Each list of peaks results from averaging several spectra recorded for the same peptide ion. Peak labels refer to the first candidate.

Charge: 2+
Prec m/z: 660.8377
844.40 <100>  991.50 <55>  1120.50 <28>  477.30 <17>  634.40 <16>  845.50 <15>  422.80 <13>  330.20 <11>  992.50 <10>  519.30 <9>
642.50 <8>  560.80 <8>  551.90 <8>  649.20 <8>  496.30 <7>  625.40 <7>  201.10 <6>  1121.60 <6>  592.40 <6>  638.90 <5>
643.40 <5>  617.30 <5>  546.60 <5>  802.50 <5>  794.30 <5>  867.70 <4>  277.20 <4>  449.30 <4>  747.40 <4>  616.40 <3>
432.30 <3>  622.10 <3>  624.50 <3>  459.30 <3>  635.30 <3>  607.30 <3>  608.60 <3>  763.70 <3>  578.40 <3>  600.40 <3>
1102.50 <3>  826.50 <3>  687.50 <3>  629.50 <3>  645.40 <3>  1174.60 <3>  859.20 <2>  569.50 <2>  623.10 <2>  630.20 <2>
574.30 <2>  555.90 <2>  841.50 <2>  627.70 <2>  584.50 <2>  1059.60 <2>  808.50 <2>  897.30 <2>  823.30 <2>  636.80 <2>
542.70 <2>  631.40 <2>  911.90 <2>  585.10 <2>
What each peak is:
ion	m/z
b2	201.10
b3	330.20
y8++	422.80
a4	449.30
b4-H2O	459.30
b4	477.30
y9++	496.30
y5	519.30
y10++	560.80
b5	574.30
y6-H2O	616.40
y6	634.40
y6 iso1	635.30
b6	687.50
y7	747.40
b7	802.50
y8-H2O	826.50
b8-H2O	841.50
y8	844.40
y8 iso1	845.50
y9	991.50
y9 iso1	992.50
b10	1059.60
y10-H2O	1102.50
y10	1120.50
y10 iso1	1121.60
b11	1174.60
ID: SLEFPLDGSIDK
Est. probability: 99%
Competing matches: n/a
Protein match: Putative enoyl reductase C646.07c (SPBC646.07c, O94511)
Taxon: Schizosaccharomyces pombe

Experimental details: Sample from Schizosaccharomyces pombe. Ion dissociation was performed by CID. Expect fragment mass errors of up to 0.5 m/z.